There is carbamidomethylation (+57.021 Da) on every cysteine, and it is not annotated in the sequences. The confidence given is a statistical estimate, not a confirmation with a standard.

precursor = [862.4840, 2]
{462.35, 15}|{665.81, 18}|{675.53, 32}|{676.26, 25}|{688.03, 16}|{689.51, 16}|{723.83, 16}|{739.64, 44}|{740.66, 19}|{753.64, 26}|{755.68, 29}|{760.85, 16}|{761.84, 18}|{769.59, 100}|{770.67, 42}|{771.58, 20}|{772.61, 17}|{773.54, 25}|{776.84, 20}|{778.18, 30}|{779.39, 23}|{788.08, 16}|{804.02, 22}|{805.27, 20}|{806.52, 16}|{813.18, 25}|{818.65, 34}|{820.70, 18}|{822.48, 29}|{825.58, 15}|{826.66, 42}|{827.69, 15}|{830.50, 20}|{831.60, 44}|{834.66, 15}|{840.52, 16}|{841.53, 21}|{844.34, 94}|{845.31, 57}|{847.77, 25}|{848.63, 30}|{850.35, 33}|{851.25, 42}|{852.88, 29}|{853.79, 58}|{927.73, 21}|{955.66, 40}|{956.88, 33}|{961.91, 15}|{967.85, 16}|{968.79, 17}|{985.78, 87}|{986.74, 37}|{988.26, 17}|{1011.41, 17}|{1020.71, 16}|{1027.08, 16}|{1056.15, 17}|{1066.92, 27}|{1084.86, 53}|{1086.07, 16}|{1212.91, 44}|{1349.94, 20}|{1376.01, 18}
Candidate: VVEAIQVDTPPIISSR, probability 0.75; alternatively something else, probability 0.25
Observed mass: 1722.953 Da
Peaks accounted for: 462.35 y4, 769.59 y7, 985.78 y9, 1084.86 y10, 1212.91 y11, 813.18 y15 2+, 739.64 b7, 955.66 b9, 1376.01 b13, 968.79 y9-NH3, 853.79 parent-H2O 2+, 740.66 b7 13C, 770.67 y7 13C, 986.74 y9 13C

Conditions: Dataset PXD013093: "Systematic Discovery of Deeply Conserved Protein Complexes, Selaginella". This one is from Selaginella moellendorffii. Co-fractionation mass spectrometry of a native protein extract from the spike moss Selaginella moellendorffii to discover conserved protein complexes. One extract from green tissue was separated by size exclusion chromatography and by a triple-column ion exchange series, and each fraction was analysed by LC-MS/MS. The sample: run type: fraction series; material: green tissue; extract: native protein extract, size exclusion chromatography; fraction: SEC fraction 30. The protease here was trypsin. Instrument = Orbitrap Fusion Lumos. Fragment masses are of low resolution, good to about 0.5 m/z.